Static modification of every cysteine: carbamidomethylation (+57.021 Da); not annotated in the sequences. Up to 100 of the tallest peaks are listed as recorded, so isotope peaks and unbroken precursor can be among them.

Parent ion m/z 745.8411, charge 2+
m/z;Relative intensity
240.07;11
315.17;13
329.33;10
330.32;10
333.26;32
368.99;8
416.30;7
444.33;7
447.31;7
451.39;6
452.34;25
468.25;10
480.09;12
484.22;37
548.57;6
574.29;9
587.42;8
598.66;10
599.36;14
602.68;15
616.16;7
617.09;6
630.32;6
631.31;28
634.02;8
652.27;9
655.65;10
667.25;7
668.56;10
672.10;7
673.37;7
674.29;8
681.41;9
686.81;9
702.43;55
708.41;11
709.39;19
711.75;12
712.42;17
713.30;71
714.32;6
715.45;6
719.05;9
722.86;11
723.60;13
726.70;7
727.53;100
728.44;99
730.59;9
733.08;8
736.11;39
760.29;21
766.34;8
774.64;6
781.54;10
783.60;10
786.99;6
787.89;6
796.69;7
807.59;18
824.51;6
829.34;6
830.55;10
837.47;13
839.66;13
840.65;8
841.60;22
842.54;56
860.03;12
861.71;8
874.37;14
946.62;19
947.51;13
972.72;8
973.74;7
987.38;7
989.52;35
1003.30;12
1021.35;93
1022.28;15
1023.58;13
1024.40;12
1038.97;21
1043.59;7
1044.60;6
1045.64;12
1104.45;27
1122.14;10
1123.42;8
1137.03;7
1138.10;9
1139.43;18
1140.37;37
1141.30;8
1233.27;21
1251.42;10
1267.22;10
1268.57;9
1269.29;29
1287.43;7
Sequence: EQEDFENFLEGK[+6.0201] (prob. 0.99)
Modifications: a heavy SILAC label on K12
Chemical formula: C59[13C]6H93N15O25
Bond coverage: 7 of 11
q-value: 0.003
Source protein: Uncharacterized protein MRP8 (MRP8, P35719)
Observed mass: 1489.668 Da
Order not shown by the fragments: Q2-E3, L9-K12
Peaks accounted for: 240.07 (b2-18); 368.99 (b3-18); 452.34 (y4); 484.22 (b4-18); 599.36 (y5); 631.31 (b5-18); 681.41 (y11^2+); 713.30 (y6); 714.32 (y6 13C); 760.29 (b6-18); 824.51 (y7-18); 842.54 (y7); 874.37 (b7-18); 989.52 (y8); 1021.35 (b8-18); 1104.45 (y9)

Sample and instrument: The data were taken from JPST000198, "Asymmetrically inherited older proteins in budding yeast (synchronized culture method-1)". Organism: Saccharomyces cerevisiae. Enzyme: trypsin. Instrument: LTQ Orbitrap. Fragment tolerance: 0.5 m/z.